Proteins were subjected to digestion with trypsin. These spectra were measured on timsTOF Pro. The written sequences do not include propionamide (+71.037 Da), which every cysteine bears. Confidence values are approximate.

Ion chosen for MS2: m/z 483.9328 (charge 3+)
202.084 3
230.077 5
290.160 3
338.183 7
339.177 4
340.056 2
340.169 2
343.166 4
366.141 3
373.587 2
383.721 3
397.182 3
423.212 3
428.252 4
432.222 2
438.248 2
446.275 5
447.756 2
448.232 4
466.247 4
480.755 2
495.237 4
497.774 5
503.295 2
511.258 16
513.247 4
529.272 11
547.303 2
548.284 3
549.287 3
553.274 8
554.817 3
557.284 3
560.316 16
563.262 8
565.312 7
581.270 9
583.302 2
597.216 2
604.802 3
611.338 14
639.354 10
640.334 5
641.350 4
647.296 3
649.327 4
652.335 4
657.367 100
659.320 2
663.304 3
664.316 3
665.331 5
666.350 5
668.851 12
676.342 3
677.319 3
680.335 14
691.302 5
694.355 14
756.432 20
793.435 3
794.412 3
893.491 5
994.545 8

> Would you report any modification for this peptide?
No, there is none to report.

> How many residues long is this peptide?
It has 14 residues.

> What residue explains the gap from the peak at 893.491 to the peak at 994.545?
Taking the difference yields 101.054, in agreement with threonine (T), residue mass 101.048.

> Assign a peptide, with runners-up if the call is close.
- LDNITHVPGGGNKK 99%

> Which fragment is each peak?
657.367 is y7 | 756.432 is y8 | 511.258 is int PGGGNK | 560.316 is y6 | 611.338 is y12++ | 694.355 is b6 | 668.851 is y13++ | 994.545 is y10 | 338.183 is int THV | 446.275 is y4 | 893.491 is y9 | 230.077 is int DN | 640.334 is y7-NH3 | 497.774 is y10++ | 343.166 is b3 | 652.335 is b13++ | 557.284 is b5 | 793.435 is b7 | 202.084 is int DN-CO | 677.319 is b6-NH3 | 676.342 is b6-H2O | 503.295 is y5